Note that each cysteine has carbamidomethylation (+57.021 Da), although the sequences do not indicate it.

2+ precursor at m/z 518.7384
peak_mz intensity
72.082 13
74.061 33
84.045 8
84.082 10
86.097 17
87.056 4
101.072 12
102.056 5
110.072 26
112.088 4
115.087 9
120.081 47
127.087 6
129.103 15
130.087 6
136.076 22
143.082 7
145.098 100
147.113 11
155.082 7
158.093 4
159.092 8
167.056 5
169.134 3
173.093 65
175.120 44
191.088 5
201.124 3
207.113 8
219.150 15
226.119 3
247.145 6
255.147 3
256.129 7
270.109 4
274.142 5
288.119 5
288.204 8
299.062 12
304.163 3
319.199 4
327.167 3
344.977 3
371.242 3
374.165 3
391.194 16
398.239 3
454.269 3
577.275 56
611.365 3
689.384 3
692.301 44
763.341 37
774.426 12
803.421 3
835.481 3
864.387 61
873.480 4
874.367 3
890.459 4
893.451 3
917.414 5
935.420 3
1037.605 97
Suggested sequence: TATADWSER
Certainty: confident
Chemical formula: C43H65N13O17
Bond coverage: 8 of 8
Source protein: Peptide chain release factor 1 (SRIMR7_36285, A0ABY3ZBE1)
Protein positions: 158-166
Organism: Streptomyces rimosus
Precursor neutral mass: 1035.462 Da
Order not shown by the fragments: none
Annotation: 145.098 = a2 | 173.093 = b2 | 864.387 = y7 | 577.275 = y4 | 692.301 = y5 | 175.120 = y1 | 763.341 = y6 | 74.061 = a1 | 391.194 = y3 | 159.092 = W immonium | 84.045 = E-H2O immonium | 256.129 = b3-H2O | 155.082 = b2-H2O | 917.414 = y8-H2O | 102.056 = E immonium | 274.142 = b3 | 288.119 = int. TAD | 270.109 = int. TAD-H2O | 158.093 = y1-NH3 | 112.088 = R-NH3 immonium | 374.165 = y3-NH3 | 327.167 = b4-H2O | 935.420 = y8 | 304.163 = y2

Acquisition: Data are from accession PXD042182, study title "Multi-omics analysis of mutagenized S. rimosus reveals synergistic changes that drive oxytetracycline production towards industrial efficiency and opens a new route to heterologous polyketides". Sample origin: Streptomyces rimosus subsp. rimosus. Sample conditions: material: cells. Peptides were produced with trypsin as the protease. The mass spectrometer used for acquisition was Q Exactive HF. Charge deconvolution was applied to those fragments whose charge was readable.